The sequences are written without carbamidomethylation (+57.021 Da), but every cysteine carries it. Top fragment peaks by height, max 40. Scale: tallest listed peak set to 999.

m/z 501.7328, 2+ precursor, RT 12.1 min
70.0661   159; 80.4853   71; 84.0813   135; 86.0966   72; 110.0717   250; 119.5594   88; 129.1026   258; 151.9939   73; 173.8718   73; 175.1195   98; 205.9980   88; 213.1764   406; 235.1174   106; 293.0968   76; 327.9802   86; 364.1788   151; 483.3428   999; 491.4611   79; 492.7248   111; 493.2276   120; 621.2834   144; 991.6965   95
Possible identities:
  HPFGATGCR (98%)
Modified residues: only the fixed ones
Monoisotopic mass: 1001.4501 Da
Matched intensity: 30%
Bond coverage: 4 of 8
Source protein: Trifunctional enzyme subunit beta, mitochondrial (HADHB, P55084)
Residues: 428-436
Neutral mass: 1001.451 Da
Specificity: one end was not made by the enzyme
Residues the ladder does not order: H1-P2, G4-A5, T6-C8
Annotated peaks: 70.0661 imm(P); 110.0717 imm(H); 175.1195 y(1); 235.1174 b(2); 364.1788 b(3)-H2O; 492.7248 prec-H2O++; 493.2276 y(4); 621.2834 y(6)

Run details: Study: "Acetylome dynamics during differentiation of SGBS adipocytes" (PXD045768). Sample species: Homo sapiens. The sample: strain: SGBS; material: differentiating adipocytes (cells); treatment: adipogenic differentiation; extract: acetyl-lysine immunoaffinity enriched peptides. enzyme=trypsin. Spectra from Q Exactive HF.